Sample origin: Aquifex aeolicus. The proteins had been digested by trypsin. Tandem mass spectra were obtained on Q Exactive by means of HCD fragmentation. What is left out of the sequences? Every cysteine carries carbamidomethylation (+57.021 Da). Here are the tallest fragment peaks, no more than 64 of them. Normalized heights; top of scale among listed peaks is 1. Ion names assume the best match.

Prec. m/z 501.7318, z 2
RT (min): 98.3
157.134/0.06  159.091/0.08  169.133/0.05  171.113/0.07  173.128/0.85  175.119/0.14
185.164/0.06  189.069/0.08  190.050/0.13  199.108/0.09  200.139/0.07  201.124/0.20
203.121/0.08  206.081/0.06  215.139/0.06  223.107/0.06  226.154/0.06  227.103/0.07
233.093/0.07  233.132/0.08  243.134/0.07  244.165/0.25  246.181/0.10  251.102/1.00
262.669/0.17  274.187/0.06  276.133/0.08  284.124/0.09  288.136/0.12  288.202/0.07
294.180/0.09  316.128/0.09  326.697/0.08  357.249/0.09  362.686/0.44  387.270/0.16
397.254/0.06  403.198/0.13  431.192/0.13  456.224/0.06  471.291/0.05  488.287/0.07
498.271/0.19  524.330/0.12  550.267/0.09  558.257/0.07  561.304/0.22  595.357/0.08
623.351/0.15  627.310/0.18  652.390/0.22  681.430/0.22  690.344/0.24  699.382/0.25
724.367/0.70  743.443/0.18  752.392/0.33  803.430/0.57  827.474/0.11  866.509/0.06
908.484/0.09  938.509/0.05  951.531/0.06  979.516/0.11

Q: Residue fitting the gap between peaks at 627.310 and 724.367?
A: Between the peaks lies a gap of 97.057, matching proline (P), for which the residue mass is 97.053.

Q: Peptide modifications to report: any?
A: The answer is no.

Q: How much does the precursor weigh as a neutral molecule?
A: Mass (neutral) 1001.449 Da, computed as (m/z − 1.00728) × 2.

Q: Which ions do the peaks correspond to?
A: 294.18: y2 +FK | 498.27: y4 +GF | 627.31: y5 +E | 724.37: y6 +P | 362.69: y6^2 | 251.10: a2 | 284.12: int. PEG | 431.19: int. PEGF

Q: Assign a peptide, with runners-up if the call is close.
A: DYPEGFFK
Estimated confidence: very strong, 98%

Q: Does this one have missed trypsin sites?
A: None.

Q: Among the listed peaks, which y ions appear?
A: y2, y4, y5 and y6.

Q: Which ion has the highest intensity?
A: That's a2 at m/z 251.102, in other words the first 2 residues (DY), charge 1+, minus CO.